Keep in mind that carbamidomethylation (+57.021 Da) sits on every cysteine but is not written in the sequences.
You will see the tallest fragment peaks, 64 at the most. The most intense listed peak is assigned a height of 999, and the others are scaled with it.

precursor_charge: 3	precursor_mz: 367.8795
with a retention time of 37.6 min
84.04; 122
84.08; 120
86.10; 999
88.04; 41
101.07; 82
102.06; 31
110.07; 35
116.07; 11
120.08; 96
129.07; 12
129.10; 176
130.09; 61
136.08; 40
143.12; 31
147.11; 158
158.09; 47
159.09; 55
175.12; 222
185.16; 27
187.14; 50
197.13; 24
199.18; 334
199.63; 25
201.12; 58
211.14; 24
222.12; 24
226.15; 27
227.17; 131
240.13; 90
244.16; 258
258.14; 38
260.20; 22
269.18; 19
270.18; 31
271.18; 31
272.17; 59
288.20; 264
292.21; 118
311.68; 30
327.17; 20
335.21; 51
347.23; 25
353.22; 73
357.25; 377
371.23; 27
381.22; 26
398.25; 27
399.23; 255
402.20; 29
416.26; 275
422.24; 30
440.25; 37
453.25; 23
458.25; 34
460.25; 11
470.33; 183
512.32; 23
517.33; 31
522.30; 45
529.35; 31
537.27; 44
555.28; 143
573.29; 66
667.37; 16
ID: EKLSDLQLR (prob. 99%)
PTMs: none; Calculated mass: 1100.6190 Da; Bonds covered: 6 of 8; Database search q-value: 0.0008; Protein: GOLD domain-containing protein (A0A7M7LJH2); Position in protein: 141-149; Protein's organism: Nasonia vitripennis; Observed mass: 1100.617 Da
Explained peaks: 86.10 is L/I immonium; 416.26 is y3; 288.20 is y2; 399.23 is y3-NH3; 175.12 is y1; 555.28 is b5-H2O; 84.04 is E-H2O immonium; 84.08 is K-NH3 immonium; 240.13 is b2-H2O; 101.07 is Q immonium; 353.22 is b3-H2O; 573.29 is b5; 201.12 is internal-LS; 158.09 is y1-NH3; 88.04 is D immonium; 258.14 is b2; 440.25 is b4-H2O; 529.35 is y4; 271.18 is y2-NH3; 102.06 is a1; 371.23 is b3; 398.25 is y3-H2O; 512.32 is y4-NH3

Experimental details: In terms of species, the sample is from Nasonia vitripennis. Proteolysis was carried out with trypsin. What were the spectra measured on? Q Exactive HF.